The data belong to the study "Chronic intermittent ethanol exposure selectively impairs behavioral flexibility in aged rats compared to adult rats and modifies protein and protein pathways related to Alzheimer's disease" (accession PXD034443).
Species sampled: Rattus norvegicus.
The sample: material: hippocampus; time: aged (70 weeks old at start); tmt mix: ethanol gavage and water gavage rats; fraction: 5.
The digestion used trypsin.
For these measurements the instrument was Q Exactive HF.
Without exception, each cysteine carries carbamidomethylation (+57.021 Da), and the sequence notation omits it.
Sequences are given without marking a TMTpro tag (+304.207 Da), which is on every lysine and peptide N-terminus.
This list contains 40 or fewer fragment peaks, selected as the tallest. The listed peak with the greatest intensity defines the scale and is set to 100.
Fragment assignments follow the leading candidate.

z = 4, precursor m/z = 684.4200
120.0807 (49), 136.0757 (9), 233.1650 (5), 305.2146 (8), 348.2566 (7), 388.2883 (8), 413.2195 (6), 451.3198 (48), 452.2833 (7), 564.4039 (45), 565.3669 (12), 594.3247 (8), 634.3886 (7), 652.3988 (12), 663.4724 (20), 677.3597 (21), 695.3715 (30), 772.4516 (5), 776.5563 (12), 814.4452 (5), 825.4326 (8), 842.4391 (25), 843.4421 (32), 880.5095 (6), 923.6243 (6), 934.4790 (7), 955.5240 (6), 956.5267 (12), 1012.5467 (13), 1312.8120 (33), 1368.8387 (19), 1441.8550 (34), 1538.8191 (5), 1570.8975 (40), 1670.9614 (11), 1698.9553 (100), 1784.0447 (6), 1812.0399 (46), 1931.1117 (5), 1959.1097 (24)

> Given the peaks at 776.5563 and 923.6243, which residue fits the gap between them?
Observed 147.0680, residue mass 147.0684, matched to phenylalanine (F).

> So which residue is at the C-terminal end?
Lysine, symbol K.

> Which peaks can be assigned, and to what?
1698.9553 b_9; 120.0807 imm. F; 451.3198 y_1; 1812.0399 b_10; 564.4039 y_2; 1570.8975 b_8; 1441.8550 b_7; 1312.8120 b_6; 1959.1097 b_11; 663.4724 y_3; 652.3988 b_3; 565.3669 b_2; 776.5563 y_4; 1670.9614 a_9; 305.2146 intact tag; 634.3886 b_3-H2O; 452.2833 b_1; 880.5095 b_5; 1784.0447 a_10; 923.6243 y_5; 1931.1117 a_11

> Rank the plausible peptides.
- FISLDKEEQIFLVLK (confidence 99%)

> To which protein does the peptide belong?
Serine/threonine-protein kinase BRSK1 (Brsk1, B2DD29), residues 599 to 613.

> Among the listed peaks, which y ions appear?
y1, y2, y3, y4 and y5.

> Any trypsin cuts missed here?
The enzyme failed to cut after K6, giving a count of 1.

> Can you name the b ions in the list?
b1, b2, b3, b5, b6, b7, b8, b9, b10 and b11.